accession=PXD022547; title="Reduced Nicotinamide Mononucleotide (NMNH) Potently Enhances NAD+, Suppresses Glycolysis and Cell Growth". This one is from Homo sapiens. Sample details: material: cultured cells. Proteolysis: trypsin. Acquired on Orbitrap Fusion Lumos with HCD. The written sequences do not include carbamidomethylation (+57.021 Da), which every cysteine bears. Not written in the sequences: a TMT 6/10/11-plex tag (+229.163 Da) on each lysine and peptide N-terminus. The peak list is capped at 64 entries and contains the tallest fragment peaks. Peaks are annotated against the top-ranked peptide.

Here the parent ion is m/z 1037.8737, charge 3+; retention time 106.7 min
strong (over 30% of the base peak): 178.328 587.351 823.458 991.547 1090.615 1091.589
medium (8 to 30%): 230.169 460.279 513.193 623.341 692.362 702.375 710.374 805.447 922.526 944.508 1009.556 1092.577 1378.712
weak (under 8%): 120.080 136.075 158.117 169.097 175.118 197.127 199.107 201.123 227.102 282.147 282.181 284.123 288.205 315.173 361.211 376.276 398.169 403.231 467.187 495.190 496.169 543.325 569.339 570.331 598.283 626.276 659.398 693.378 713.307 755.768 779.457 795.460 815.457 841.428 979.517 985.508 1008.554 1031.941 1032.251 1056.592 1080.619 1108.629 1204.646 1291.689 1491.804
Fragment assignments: 175.118 y1 | 288.205 y2 | 587.351 y5 | 702.375 y6 | 815.457 y7 | 944.508 y8 | 1204.646 y10 | 1291.689 y11 | 1378.712 y12 | 1491.804 y13 | 361.211 b1 | 460.279 b2 | 623.341 b3 | 710.374 b4 | 823.458 b5 | 922.526 b6 | 1009.556 b7 | 1108.629 b8 | 569.339 y5-H2O | 570.331 y5-NH3 | 692.362 b4-H2O | 805.447 b5-H2O | 991.547 b7-H2O | 1090.615 b8-H2O | 795.460 a5 | 197.127 int VP | 199.107 int PT | 201.123 int SL | 227.102 int PE | 284.123 int PEG | 398.169 int PEGN | 513.193 int PEGND | 626.276 int PEGNDI | 120.080 immonium F | 136.075 immonium Y | 230.169 whole tag
Proposed sequence: MVYSLVSVPEGNDISSIFELDPTTLR 99%
PTMs: only the fixed ones | Chemical formula: C136[13C]4H224N31[15N]O45S | Calculated mass: 3110.6049 Da | Precursor error: -1.8 ppm | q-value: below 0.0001 | Protein match: Inositol 1,4,5-trisphosphate-gated calcium channel ITPR1 (ITPR1, Q14643) | Taxon: Homo sapiens